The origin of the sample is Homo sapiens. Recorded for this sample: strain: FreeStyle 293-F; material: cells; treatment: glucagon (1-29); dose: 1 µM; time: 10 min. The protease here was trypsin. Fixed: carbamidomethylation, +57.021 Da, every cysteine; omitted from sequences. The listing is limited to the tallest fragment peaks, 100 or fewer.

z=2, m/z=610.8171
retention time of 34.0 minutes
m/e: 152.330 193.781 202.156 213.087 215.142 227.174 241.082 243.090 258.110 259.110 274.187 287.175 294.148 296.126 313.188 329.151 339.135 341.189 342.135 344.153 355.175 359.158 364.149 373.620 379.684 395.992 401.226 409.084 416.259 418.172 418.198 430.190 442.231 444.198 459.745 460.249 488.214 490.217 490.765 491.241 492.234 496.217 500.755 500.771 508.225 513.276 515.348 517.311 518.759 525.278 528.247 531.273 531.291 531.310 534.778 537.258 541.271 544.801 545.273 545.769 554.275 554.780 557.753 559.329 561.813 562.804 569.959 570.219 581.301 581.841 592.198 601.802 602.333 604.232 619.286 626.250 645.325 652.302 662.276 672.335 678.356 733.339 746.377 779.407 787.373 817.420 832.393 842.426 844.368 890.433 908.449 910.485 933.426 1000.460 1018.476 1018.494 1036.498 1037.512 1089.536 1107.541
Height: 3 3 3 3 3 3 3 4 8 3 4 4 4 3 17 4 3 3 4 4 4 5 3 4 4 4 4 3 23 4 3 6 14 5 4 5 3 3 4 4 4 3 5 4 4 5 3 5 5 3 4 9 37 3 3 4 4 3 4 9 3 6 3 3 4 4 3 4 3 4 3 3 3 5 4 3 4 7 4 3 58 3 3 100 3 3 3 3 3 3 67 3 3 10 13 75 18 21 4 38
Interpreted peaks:
- 274.187: y2 +VR
- 416.259: y4 +AA
- 531.291: y5 +D
- 678.356: y6 +F
- 779.407: y7 +T
- 908.449: y8 +E
- 1036.498: y9 +Q
- 518.759: y9 2+
- 1107.541: y10 +A
- 554.275: y10 2+
- 313.188: b3 +IAQ
- 442.231: b4 +E
- 513.276: y5-H2O
- 890.433: y8-H2O
- 1018.494: y9-H2O
- 1089.536: y10-H2O
- 545.273: y10-H2O 2+
- 545.769: y10-NH3 2+
- 672.335: b6-H2O
- 787.373: b7-H2O
- 601.802: prec-H2O 2+
- 258.110: QE internal
- 359.158: QET internal
- 364.149: TFD internal
- 430.190: AQET internal
Likeliest peptide: IAQETFDAAVR (99%)
Formula: C53H85N15O18
Error: -0.0 ppm
Backbone bonds with an ion: 8 of 10
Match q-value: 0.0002
Species: Homo sapiens